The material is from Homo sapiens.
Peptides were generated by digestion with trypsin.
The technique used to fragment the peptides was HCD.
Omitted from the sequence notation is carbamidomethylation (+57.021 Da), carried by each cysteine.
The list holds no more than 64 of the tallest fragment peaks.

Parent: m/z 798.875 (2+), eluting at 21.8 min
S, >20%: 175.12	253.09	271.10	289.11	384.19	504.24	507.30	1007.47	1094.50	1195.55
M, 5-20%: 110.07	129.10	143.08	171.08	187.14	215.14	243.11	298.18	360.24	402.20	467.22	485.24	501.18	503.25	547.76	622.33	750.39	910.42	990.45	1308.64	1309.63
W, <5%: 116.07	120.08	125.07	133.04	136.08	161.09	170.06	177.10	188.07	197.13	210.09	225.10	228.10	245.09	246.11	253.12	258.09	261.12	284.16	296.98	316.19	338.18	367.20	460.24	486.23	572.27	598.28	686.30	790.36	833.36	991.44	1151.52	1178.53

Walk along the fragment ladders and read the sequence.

The precursor at m/z 798.875, charge 2+, has a neutral mass of 1595.735 Da.

y ladder (C-terminus first), start = water + proton (19.018):
y1 175.12: +156.10 = R
y3 360.24: +185.12 = tentatively G + K, order unknown
y4 507.30: +147.06 = F
y5 622.33: +115.03 = D
y6 750.39: +128.06 = Q
y7 910.42: +160.03 = C(+57.02)
y8 1007.47: +97.05 = P
y9 1094.50: +87.03 = S
y10 1195.55: +101.05 = T
y11 1308.64: +113.09 = L/I
From: last y ion; to: whole peptide (MH+); difference: 288.10 = tentatively C(+57.02) + Q, order unknown

b series from the N-terminal end, starting value H+ (1.007):
b ion 188.07: +187.06 = a stretch of undetermined residues
b ion 289.11: +101.04 = T
b ion 402.20: +113.09 = L/I
b ion 503.25: +101.05 = T

These steps get as far as [187.06]TLTSPCQDF[185.12]R, leaving the gaps open. L stands for leucine or isoleucine, which have the same mass.

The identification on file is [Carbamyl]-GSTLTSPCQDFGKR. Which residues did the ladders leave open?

Gap 187.06 -> [Carbamyl]-GS (187.059)
Gap 185.12 -> GK (185.116)
Whole peptide: calculated 1595.736 Da, measured 1595.735.

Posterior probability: 99%
Annotation: 175.12 y1+, 360.24 y3+, 507.30 y4+, 622.33 y5+, 750.39 y6+, 910.42 y7+, 1007.47 y8+, 504.24 y8++, 1094.50 y9+, 547.76 y9++, 1195.55 y10+, 598.28 y10++, 1308.64 y11+, 188.07 b2+, 289.11 b3+, 402.20 b4+, 503.25 b5+, 990.45 y8-NH3+, 1178.53 y10-NH3+, 170.06 b2-H2O+, 271.10 b3-H2O+, 384.19 b4-H2O+, 485.24 b5-H2O+, 572.27 b6-H2O+, 261.12 a3+, 790.36 prec-NH3++, 187.14 int(TL-CO), 197.13 int(TL-H2O), 215.14 int(TL), 258.09 int(PC), 298.18 int(TLT-H2O), 316.19 int(TLT), 501.18 int(PCQD), 120.08 imm(F), 133.04 imm(C(cam))